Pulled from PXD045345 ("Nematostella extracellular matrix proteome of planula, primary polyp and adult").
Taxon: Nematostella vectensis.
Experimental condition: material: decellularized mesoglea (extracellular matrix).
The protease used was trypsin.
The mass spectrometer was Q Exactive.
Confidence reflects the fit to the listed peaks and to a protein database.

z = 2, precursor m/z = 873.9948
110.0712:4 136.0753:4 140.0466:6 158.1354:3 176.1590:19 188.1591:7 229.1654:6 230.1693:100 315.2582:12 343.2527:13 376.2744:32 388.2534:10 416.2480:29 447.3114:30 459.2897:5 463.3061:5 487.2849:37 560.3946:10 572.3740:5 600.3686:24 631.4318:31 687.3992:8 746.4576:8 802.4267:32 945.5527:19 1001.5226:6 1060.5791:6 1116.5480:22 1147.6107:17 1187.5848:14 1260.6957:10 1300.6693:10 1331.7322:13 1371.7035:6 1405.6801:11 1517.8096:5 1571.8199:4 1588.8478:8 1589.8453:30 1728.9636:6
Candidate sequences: {"(+229.16)-WAISDAQDAIAK(+229.16)": 0.99}
Chemical formula: C73[13C]8H129N17[15N]2O23; Theoretical neutral mass: 1745.9718 Da; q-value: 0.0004; From protein: DH domain-containing protein (NEMVEDRAFT_v1g104774, A7S503); Position in protein: 30-41; Species: Nematostella vectensis; Measured neutral mass: 1745.975 Da; Order not fixed by the main ion series: A6-Q7
Fragment annotation:
| m/z | ion |
|---|---|
| 230.1693 | cleaved tag |
| 487.2849 | b2 |
| 376.2744 | y1 |
| 802.4267 | b5 |
| 631.4318 | y4 |
| 447.3114 | y2 |
| 416.2480 | b1 |
| 600.3686 | b3 |
| 1116.5480 | b8 |
| 945.5527 | y7 |
| 1147.6107 | y9 |
| 1187.5848 | b9 |
| 1331.7322 | y11 |
| 560.3946 | y3 |
| 1260.6957 | y10 |
| 388.2534 | a1 |
| 1300.6693 | b10 |
| 687.3992 | b4 |
| 746.4576 | y5 |
| 1371.7035 | b11 |
| 1001.5226 | b7 |
| 1060.5791 | y8 |
| 459.2897 | a2 |
| 572.3740 | a3 |